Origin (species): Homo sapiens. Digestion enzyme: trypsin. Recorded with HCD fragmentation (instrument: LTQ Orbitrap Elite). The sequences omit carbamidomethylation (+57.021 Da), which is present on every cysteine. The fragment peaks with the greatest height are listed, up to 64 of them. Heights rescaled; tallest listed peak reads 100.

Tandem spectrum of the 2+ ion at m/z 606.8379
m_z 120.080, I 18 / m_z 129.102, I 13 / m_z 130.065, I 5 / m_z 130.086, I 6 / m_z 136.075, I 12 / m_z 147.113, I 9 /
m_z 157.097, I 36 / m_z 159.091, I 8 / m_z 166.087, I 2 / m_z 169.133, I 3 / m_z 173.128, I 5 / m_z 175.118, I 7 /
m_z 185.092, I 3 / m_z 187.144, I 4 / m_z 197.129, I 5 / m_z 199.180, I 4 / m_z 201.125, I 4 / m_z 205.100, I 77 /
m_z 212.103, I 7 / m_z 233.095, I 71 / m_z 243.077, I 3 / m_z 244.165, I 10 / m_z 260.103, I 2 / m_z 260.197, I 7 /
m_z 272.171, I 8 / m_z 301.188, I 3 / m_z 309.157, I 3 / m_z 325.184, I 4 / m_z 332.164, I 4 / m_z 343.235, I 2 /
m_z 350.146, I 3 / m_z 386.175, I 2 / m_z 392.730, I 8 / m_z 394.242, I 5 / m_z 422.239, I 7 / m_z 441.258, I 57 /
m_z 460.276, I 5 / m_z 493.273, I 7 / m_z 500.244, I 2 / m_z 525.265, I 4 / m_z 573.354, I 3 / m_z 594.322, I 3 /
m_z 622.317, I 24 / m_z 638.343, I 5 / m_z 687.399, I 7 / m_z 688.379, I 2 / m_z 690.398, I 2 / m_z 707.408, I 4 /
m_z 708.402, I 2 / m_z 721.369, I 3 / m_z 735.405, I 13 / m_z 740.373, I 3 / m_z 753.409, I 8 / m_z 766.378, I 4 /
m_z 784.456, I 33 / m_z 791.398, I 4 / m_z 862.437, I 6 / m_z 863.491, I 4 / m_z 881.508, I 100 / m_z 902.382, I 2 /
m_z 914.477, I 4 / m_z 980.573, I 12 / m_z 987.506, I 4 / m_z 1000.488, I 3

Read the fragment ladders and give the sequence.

Charge 2+ and m/z 606.8379 put the neutral mass of the precursor at 1211.661 Da.

y ladder as read from the C-terminus, with water plus a proton (19.018) as the base:
y1 147.113: +128.095 = K
y2 260.197: +113.084 = L/I
y4 460.276: +200.079 = a gap that fits A + E (order open)
y5 573.354: +113.078 = L/I
y6 687.399: +114.045 = N
y7 784.456: +97.057 = P
y8 881.508: +97.052 = P
y9 980.573: +99.065 = V
MH+ - last y ion: 232.10 = a gap that fits M + T (order open)

b series (read from the N-terminus; start 1.007, a proton):
b2 233.095: +232.088 = a gap that fits M + T (order open)
b3 332.164: +99.069 = V

Together the steps give <232.088>VPPNL<200.079>LK, with each open stretch written as its mass. L stands for leucine or isoleucine, which have the same mass.

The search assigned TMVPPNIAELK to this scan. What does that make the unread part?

TM weighs 232.088, for the gap of 232.088.
AE weighs 200.080, for the gap of 200.079.
Total: 1211.658 Da calculated, 1211.661 Da from the precursor.

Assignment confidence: 0.99
Explained peaks:
y1: 147.11
y2: 260.20
y4: 460.28
y5: 573.35
y6: 687.40
y7: 784.46
y7 2+: 392.73
y8: 881.51
y8 2+: 441.26
y9: 980.57
b2: 233.10
b3: 332.16
y1-H2O: 129.10
y1-NH3: 130.09
y8-H2O: 863.49
a2: 205.10
internal VP-CO: 169.13
internal VP: 197.13
internal PN: 212.10
internal PPN: 309.16
internal PNI: 325.18
internal PPNI: 422.24
internal PPNIA: 493.27
internal PNIAE: 525.27
internal PPNIAE: 622.32